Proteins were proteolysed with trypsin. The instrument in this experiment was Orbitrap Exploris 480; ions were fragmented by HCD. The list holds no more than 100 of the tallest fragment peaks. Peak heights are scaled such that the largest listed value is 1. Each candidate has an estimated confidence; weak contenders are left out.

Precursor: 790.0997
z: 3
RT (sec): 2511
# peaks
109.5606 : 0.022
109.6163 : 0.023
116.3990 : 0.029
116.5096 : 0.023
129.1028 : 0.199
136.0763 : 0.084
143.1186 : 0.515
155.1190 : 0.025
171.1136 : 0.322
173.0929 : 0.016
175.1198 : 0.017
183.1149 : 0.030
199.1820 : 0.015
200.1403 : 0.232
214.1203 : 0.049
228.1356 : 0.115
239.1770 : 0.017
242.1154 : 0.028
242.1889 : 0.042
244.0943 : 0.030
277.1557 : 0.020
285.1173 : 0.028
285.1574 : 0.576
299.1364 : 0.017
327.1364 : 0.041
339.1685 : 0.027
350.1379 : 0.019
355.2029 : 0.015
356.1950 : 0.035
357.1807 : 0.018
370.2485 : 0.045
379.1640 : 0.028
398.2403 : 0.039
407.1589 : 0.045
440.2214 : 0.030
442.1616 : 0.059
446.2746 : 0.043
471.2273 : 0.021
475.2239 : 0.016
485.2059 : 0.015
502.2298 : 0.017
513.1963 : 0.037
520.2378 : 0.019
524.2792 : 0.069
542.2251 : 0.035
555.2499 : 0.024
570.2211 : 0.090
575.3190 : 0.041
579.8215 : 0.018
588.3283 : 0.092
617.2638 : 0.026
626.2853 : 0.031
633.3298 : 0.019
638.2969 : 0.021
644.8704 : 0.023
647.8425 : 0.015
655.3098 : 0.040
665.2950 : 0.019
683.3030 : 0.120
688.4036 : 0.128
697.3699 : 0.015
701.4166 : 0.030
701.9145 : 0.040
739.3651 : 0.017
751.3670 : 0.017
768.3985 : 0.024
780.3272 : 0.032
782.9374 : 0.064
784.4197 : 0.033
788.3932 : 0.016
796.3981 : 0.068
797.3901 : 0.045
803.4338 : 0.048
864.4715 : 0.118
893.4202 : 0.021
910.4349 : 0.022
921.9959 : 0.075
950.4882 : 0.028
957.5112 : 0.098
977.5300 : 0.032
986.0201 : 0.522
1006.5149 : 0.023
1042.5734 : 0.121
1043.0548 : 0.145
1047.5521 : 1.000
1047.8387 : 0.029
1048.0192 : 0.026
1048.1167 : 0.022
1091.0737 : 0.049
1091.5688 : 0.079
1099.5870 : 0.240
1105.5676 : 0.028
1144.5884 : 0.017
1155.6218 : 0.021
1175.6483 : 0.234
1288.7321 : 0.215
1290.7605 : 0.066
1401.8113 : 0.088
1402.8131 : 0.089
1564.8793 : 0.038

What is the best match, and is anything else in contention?
AVNLGADYYILKPFDLETLGR
Certainty: 0.99

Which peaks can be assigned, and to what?
ion	m/z
Imm-Y	136.0763
a2	143.1186
b2	171.1136
y1	175.1198
internal-NL-CO	200.1403
internal-VN	214.1203
internal-NL	228.1356
internal-LK	242.1889
internal-GAD	244.0943
internal-YI	277.1557
b3	285.1574
internal-YY	327.1364
internal-ADY	350.1379
internal-NLGA	356.1950
internal-LGAD	357.1807
a4	370.2485
b4	398.2403
internal-GADY	407.1589
internal-YYI	440.2214
internal-DYY	442.1616
y4	446.2746
y9²⁺	524.2792
internal-DYYI	555.2499
y5	575.3190
y10-NH3²⁺	579.8215
y10²⁺	588.3283
y11²⁺	644.8704
y6	688.4036
y12²⁺	701.4166
y12²⁺+i	701.9145
y13²⁺	782.9374
p-NH3³⁺	784.4197
y7	803.4338
y14²⁺	864.4715
y15²⁺	921.9959
y8	950.4882
y16²⁺	957.5112
y17²⁺	986.0201
y18²⁺	1042.5734
y9	1047.5521
y19-NH3²⁺	1091.0737
y19-NH3²⁺+i	1091.5688
y19²⁺	1099.5870
y10	1175.6483
y11	1288.7321
y12	1401.8113
y12+i	1402.8131
y13	1564.8793

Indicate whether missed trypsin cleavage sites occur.
Count: 0.

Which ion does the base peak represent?
Ion y9 is the peak at m/z 1047.5521: the last 9 residues (PFDLETLGR), charge 1+.

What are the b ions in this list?
b2, b3 and b4.